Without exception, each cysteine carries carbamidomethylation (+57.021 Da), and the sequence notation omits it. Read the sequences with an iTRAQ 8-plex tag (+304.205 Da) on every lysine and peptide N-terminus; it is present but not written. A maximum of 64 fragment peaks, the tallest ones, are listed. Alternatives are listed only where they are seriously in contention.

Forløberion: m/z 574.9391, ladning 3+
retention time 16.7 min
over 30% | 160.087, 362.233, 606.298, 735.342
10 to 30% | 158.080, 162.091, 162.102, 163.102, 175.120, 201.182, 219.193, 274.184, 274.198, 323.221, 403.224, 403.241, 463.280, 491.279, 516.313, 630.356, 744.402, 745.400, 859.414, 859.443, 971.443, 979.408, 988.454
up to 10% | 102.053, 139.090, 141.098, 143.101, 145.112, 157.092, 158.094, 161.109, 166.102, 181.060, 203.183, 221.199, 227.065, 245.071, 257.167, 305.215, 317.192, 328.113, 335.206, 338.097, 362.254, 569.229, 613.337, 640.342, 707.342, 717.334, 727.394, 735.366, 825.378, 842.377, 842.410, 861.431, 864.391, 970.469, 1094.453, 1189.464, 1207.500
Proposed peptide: GEDEEDNNLEVR
Conf.: 0.99
Modified residues: only the fixed ones | Error: -3.3 ppm | Explained intensity: 45% | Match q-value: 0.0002 | Protein: Dolichyl-diphosphooligosaccharide--protein glycosyltransferase subunit 1 (Rpn1, Q91YQ5) | Taxon: Mus musculus | Order not shown by the fragments: none
Fragment ions: 158.094 [y(1)-NH3]; 175.120 [y(1)]; 274.184 [y(2)]; 362.233 [b(1)]; 403.224 [y(3)]; 463.280 [a(2)]; 491.279 [b(2)]; 516.313 [y(4)]; 606.298 [b(3)]; 613.337 [y(5)-NH3]; 630.356 [y(5)]; 717.334 [b(4)-H2O]; 735.342 [b(4)]; 744.402 [y(6)]; 842.410 [y(7)-NH3]; 859.414 [y(7)]; 864.391 [b(5)]; 970.469 [y(8)-H2O]; 971.443 [y(8)-NH3]; 979.408 [b(6)]; 988.454 [y(8)]; 1207.500 [b(8)]

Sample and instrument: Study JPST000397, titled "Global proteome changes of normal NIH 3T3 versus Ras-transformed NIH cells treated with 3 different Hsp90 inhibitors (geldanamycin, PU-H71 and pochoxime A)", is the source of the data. The analysed material came from Mus musculus. Conditions of this sample: material: cultured fibroblast cells; time: 24 h treatment; medium: DMEM with 10% fetal bovine serum; mixed in run: normal NIH-3T3 and Ras-transformed NIH-3T3 cells treated with vehicle (DMSO), geldanamycin, PU-H71 or pochoxime A. Peptides were generated by digestion with trypsin. Acquired on TripleTOF 5600.